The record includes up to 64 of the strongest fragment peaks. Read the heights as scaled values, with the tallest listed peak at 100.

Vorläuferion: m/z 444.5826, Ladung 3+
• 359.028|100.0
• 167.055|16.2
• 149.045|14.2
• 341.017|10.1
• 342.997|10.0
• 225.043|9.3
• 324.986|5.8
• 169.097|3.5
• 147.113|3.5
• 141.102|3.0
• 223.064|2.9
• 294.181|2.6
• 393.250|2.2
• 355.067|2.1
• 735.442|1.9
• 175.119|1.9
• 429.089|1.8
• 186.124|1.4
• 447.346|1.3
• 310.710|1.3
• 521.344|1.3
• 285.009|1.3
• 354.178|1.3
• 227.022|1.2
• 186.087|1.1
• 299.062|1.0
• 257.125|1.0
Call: GSPAANVDVKVFK
Confidence: 0.90
Modifications: none | Explained intensity: 6% | Protein: Transthyretin (TTR, F6UL68) | Residues: 42-54 | Stretches of unproven order: G1-V7
Fragment assignments:
y1: 147.113
y2: 294.181
y3: 393.250
y6: 735.442
y5^2: 310.710
y4: 521.344

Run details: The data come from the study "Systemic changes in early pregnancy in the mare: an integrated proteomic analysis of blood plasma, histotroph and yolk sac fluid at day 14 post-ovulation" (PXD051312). Sample origin: Equus caballus. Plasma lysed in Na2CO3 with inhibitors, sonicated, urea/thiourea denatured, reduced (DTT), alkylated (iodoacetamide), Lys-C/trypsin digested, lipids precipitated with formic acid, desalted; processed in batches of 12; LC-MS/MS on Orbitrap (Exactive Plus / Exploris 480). Enzymatic digestion was performed using trypsin. Peptide fragmentation: HCD.